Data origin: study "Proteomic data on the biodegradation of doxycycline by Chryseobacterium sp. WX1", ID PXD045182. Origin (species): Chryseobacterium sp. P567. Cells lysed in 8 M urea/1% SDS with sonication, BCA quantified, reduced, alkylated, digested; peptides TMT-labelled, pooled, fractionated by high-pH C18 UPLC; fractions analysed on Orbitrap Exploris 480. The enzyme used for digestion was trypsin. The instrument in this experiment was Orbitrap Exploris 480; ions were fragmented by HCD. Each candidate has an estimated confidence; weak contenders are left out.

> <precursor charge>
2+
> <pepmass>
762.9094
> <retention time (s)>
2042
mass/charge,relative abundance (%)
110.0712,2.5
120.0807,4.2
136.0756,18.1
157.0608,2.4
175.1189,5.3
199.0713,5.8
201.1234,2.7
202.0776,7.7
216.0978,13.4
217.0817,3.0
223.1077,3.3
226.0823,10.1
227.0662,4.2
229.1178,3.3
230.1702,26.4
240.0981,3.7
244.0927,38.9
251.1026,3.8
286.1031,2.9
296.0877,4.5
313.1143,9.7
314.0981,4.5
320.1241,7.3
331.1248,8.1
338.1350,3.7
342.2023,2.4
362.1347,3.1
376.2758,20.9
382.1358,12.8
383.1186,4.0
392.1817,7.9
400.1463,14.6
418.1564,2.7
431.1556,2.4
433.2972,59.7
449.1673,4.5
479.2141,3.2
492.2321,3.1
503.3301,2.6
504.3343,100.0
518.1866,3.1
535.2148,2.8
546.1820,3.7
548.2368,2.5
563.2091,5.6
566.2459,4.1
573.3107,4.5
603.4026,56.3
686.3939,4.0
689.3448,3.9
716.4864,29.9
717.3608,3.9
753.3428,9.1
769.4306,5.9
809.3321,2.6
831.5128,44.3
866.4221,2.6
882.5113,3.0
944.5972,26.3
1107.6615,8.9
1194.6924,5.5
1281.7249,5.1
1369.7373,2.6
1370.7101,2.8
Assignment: NESSYLDLVAGK[TMT6plex] (confidence 0.99)
Mods: a TMT 6/10/11-plex tag on K12
Elemental formula: C64[13C]4H110N15[15N]O23
Monoisotopic mass: 1523.8034 Da
Error: +0.5 ppm
Matched intensity: 82%
Bond coverage: 10 of 11
Neutral mass: 1523.804 Da
Residues the ladder does not order: N1-E2
Peak assignments: imm. Y 136.0756, internal ES-18 199.0713, internal LD-28 201.1234, a_2 216.0978, internal ES 217.0817, internal SY-28 223.1077, b_2-18 226.0823, b_2-17 227.0662, internal LD 229.1178, tag ion 230.1702, b_2 244.0927, internal SY 251.1026, b_3-18 313.1143, b_3-17 314.0981, internal SSY-18 320.1241, b_3 331.1248, internal SSY 338.1350, internal LDL 342.2023, y_1 376.2758, internal YLD 392.1817, b_4-18 400.1463, b_4 418.1564, y_2 433.2972, internal SYLD 479.2141, y_3 504.3343, b_5-18 563.2091, y_4 603.4026, y_5 716.4864, b_7 809.3321, y_6 831.5128, y_7 944.5972, y_8 1107.6615, y_9 1194.6924, y_10 1281.7249